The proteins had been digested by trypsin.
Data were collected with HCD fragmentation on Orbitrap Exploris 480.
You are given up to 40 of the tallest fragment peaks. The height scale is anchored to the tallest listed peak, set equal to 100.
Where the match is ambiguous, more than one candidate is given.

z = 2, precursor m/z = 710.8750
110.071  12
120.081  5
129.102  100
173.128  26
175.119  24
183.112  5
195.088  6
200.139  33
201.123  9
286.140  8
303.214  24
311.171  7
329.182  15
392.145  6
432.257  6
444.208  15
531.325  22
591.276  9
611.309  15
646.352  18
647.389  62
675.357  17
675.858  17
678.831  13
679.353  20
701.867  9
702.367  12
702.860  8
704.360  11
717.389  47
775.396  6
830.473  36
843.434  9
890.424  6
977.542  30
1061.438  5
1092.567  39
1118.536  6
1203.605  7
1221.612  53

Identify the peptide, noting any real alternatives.
AKEDFLADVEKR
Posterior probability: 99%

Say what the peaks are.
F immonium	120.08
y1	175.12
b2-NH3	183.11
b2	200.14
internal ADV	286.14
y2	303.21
b3-H2O	311.17
b3	329.18
internal EDF	392.15
y3	432.26
b4	444.21
y4	531.33
b5	591.28
y10^2+	611.31
y5	646.35
y11^2+	675.36
y11^2+ isotope	675.86
parent-H2O^2+	701.87
parent-NH3^2+	702.37
b6	704.36
y6	717.39
b7	775.40
y7	830.47
b8	890.42
y8	977.54
y9	1092.57
b10	1118.54
y10-H2O	1203.61
y10	1221.61

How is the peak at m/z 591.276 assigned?
The signal at m/z 591.276 corresponds to b5, namely the first 5 residues (AKEDF), charge 1+.

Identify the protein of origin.
2-oxoglutarate carboxylase large subunit (cfiA, A0A6N2TGH1, Bacteroides intestinalis), residues 473 to 484; it is shared, with other genes numbering 3.

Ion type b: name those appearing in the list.
b2, b3, b4, b5, b6, b7, b8 and b10.

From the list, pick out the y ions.
y1, y2, y3, y4, y5, y6, y7, y8, y9, y10 and y11.